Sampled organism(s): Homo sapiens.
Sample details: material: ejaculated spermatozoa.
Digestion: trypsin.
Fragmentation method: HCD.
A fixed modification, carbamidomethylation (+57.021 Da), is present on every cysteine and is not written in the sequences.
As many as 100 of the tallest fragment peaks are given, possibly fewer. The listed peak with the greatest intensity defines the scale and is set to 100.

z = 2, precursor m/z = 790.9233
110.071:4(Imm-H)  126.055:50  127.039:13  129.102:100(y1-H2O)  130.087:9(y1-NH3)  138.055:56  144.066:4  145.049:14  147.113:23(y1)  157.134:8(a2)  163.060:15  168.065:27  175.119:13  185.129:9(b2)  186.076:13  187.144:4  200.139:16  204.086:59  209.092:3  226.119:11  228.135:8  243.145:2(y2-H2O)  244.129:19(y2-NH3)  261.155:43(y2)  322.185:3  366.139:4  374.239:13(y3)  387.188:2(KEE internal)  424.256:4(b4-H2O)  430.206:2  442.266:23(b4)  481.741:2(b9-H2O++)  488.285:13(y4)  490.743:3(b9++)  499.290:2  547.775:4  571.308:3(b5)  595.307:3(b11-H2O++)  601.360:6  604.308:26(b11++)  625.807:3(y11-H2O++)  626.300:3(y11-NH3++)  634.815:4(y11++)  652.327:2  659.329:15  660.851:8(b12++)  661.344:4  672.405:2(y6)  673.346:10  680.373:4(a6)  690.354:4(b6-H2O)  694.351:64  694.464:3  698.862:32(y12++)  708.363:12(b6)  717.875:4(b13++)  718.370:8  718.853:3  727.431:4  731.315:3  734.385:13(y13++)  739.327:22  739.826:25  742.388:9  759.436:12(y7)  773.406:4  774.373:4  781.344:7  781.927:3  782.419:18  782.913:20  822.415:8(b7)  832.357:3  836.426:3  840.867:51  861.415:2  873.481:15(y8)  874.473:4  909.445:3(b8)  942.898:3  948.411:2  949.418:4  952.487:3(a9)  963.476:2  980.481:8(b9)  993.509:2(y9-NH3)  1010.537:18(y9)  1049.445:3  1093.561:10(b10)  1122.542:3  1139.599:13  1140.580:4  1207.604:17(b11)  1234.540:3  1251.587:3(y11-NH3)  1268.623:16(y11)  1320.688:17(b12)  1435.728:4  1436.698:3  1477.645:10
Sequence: LAKEEHNSALNLNK - confident, 99%
Molecular formula: C67H113N21O23; Explained intensity: 44%; Cleavages seen: 13 of 13; Source protein: Dynein regulatory complex subunit 2 (CCDC65, Q8IXS2); Organism: Homo sapiens; Stretches of unproven order: none